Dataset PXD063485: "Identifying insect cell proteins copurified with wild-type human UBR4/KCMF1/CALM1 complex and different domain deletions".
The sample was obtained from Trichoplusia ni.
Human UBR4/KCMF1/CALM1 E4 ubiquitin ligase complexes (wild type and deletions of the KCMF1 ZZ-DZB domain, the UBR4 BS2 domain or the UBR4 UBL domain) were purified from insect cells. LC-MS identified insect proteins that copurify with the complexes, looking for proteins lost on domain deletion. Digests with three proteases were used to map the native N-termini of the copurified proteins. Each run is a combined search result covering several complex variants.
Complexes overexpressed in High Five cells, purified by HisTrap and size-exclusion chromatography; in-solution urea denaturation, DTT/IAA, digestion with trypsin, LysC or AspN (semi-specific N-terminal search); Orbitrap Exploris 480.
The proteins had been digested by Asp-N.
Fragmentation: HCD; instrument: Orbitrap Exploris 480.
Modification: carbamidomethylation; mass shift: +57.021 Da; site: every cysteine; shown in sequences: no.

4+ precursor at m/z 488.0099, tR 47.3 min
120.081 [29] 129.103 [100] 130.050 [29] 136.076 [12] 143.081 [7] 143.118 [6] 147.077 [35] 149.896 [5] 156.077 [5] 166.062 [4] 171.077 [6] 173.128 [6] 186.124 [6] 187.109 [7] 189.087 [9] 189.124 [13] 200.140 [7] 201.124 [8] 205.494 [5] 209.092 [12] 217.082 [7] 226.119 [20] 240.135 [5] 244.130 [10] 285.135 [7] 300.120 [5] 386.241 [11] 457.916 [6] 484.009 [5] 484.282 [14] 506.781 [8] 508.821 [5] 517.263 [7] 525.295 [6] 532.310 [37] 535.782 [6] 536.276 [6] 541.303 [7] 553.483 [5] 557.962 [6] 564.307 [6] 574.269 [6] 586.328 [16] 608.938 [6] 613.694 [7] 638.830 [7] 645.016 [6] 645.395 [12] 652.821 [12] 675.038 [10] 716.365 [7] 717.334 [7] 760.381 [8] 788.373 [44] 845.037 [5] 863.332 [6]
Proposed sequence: DKTSEAKEKASEIGKSLQ 90%
Molecular formula: C81H141N23O32; Calculated monoisotopic mass: 1948.0113 Da; Mass error: -0.4 ppm; Backbone bonds with an ion: 5 of 17; Source protein: Ankyrin-1-like isoform X1 (LOC113497879, A0A7E5VYS0); Species: Trichoplusia ni; Measured neutral mass: 1948.010 Da; Order taken from the database: D1-K2, T3-K7, E8-E12, G14-L17
Fragment matches:
120.081 [29](unassigned) 129.103 [100](unassigned) 130.050 [29](y1-NH3) 136.076 [12](unassigned) 143.081 [7](unassigned) 143.118 [6](unassigned) 147.077 [35](y1) 149.896 [5](unassigned) 156.077 [5](unassigned) 166.062 [4](unassigned) 171.077 [6](unassigned) 173.128 [6](unassigned) 186.124 [6](unassigned) 187.109 [7](unassigned) 189.087 [9](unassigned) 189.124 [13](unassigned) 200.140 [7](unassigned) 201.124 [8](unassigned) 205.494 [5](unassigned) 209.092 [12](unassigned) 217.082 [7](unassigned) 226.119 [20](b2-H2O) 240.135 [5](unassigned) 244.130 [10](b2) 285.135 [7](unassigned) 300.120 [5](unassigned) 386.241 [11](int KEK) 457.916 [6](unassigned) 484.009 [5](unassigned) 484.282 [14](unassigned) 506.781 [8](unassigned) 508.821 [5](unassigned) 517.263 [7](unassigned) 525.295 [6](unassigned) 532.310 [37](y5) 535.782 [6](b10-H2O²⁺) 536.276 [6](b10-NH3²⁺) 541.303 [7](unassigned) 553.483 [5](unassigned) 557.962 [6](unassigned) 564.307 [6](unassigned) 574.269 [6](unassigned) 586.328 [16](unassigned) 608.938 [6](unassigned) 613.694 [7](unassigned) 638.830 [7](unassigned) 645.016 [6](unassigned) 645.395 [12](y6) 652.821 [12](b12²⁺) 675.038 [10](unassigned) 716.365 [7](unassigned) 717.334 [7](unassigned) 760.381 [8](b7) 788.373 [44](unassigned) 845.037 [5](unassigned) 863.332 [6](unassigned)